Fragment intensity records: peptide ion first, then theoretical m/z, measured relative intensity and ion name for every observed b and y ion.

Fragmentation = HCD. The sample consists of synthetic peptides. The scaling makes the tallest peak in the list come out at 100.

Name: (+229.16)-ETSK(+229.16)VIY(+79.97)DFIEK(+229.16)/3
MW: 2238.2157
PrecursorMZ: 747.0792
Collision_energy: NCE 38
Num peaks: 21
359.213 25 b1
376.276 85 y1
452.779 45 b4++
460.260 9 b2
502.313 51 b5++
505.318 49 y2
547.292 5 b3
558.855 56 b6++
618.402 25 y3
680.370 10 b7++
737.883 100 b8++
765.471 57 y4
811.418 24 b9++
867.960 17 b10++
880.498 14 y5
890.489 6 y10++
904.550 5 b4
932.481 13 b11++
941.012 11 y11++
1123.527 13 y6
1236.611 11 y7

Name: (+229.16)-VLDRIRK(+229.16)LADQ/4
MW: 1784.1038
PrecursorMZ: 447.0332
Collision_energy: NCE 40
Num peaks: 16
147.076 24 y1
262.103 14 y2
328.217 12 b6+++
329.239 100 b1
357.229 20 b4++
410.261 43 y8+++
413.771 5 b5++
442.323 36 b2
484.997 9 b8+++
491.822 5 b6++
508.677 32 b9+++
536.837 10 y7++
547.019 20 b10+++
557.350 82 b3
672.401 6 y9++
728.943 5 y10++

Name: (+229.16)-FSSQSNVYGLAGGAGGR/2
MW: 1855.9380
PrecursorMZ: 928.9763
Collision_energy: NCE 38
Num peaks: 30
175.119 50 y1
289.162 14 y3
360.199 12 y4
377.239 82 b1
417.220 16 y5
464.271 50 b2
474.242 36 y6
545.279 38 y7
546.283 6 y12++
551.303 38 b3
658.363 14 y8
679.361 48 b4
715.385 52 y9
766.393 34 b5
878.448 62 y10
880.436 100 b6
977.516 26 y11
979.505 62 b7
1091.559 24 y12
1142.568 22 b8
1178.591 42 y13
1199.589 40 b9
1306.650 18 y14
1312.673 14 b10
1383.711 8 b11
1393.682 30 y15
1440.732 2 b12
1480.714 54 y16
1497.754 2 b13
1682.834 16 b16

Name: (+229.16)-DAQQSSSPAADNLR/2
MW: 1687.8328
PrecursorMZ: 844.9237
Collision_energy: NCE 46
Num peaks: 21
175.119 80 y1
288.203 10 y2
345.197 100 b1
402.246 69 y3
416.234 41 b2
517.273 6 y4
544.293 52 b3
588.310 4 y5
659.347 3 y6
672.351 27 b4
756.400 15 y7
759.383 16 b5
843.432 5 y8
846.415 11 b6
930.464 4 y9
933.448 9 b7
1017.496 4 y10
1101.537 1 b9
1145.555 2 y11
1287.601 1 b11
1344.650 6 y13

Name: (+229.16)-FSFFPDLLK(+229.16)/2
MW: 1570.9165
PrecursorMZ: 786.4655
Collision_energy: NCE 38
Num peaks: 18
376.276 96 y1
377.239 58 b1
407.765 2 y5++
464.271 69 b2
481.300 1 y6++
489.360 37 y2
602.444 83 y3
611.339 81 b3
717.471 9 y4
758.407 68 b4
814.524 100 y5
855.460 1 b5
961.592 20 y6
970.487 45 b6
1083.571 13 b7
1108.660 9 y7
1195.692 16 y8
1196.655 15 b8

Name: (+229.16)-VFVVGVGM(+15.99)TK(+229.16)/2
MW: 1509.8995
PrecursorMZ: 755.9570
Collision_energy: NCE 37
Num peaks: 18
329.239 90 b1
376.276 55 y1
476.307 100 b2
477.323 34 y2
575.375 96 b3
624.359 3 y3
674.444 54 b4
681.380 12 y4
731.465 45 b5
780.449 3 y5
830.534 26 b6
837.470 16 y6
887.555 12 b7
936.539 10 y7
1034.591 2 b8
1035.607 5 y8
1135.638 1 b9
1182.675 8 y9

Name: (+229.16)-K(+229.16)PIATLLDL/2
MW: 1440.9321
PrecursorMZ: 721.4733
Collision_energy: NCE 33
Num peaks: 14
247.129 6 y2
360.213 3 y3
434.805 10 b4++
485.328 37 b5++
541.871 86 b6++
587.428 14 b1
598.413 61 b7++
655.926 100 b8++
797.565 2 b3
855.519 2 y8
868.602 3 b4
969.650 4 b5
1082.734 4 b6
1195.818 1 b7

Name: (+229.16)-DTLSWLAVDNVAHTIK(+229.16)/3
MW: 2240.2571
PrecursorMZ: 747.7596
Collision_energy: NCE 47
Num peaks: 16
345.197 25 b1
364.237 3 y4++
376.276 76 y1
446.245 35 b2
489.360 48 y2
559.329 47 b3
590.407 52 y3
646.361 100 b4
727.466 14 y4
798.503 9 y5
832.440 59 b5
945.524 23 b6
1016.561 16 b7
1115.630 2 b8
1230.657 4 b9
1344.700 1 b10